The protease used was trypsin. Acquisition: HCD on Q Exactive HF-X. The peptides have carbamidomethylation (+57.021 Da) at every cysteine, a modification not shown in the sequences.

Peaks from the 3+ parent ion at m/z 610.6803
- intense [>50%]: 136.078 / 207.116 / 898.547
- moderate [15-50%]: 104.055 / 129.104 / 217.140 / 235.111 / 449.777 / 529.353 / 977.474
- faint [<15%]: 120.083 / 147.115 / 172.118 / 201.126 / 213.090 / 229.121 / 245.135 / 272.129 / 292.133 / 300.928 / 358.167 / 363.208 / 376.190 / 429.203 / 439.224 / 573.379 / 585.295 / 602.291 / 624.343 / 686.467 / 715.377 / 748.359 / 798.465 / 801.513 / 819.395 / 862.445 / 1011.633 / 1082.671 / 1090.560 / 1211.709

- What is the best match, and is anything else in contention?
  YAGVDLEALPDLANLKK
Probability correct: 99%
Alternatives: none in contention

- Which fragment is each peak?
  [(898.547, "y8"), (136.078, "imm Y"), (207.116, "a2"), (449.777, "y8²⁺"), (235.111, "b2"), (129.104, "y1-H2O"), (686.467, "y6"), (1082.671, "y10"), (292.133, "b3"), (429.203, "int DLEA"), (1011.633, "y9"), (272.129, "int GVD"), (748.359, "b7"), (147.115, "y1"), (819.395, "b8"), (201.126, "int DL-CO"), (229.121, "int DL"), (358.167, "int DLE"), (213.090, "int PD"), (1211.709, "y11"), (573.379, "y5"), (624.343, "int PDLANL"), (798.465, "y15²⁺")]

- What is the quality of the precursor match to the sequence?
  Calculation gives m/z 610.6718, hence an error of +14.0 ppm.

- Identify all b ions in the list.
  b2, b3, b7 and b8.

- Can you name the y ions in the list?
  y1, y5, y6, y8, y9, y10, y11 and y15.

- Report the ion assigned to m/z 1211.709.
  At m/z 1211.709 the ion is y11, which denotes the last 11 residues (EALPDLANLKK), charge 1+.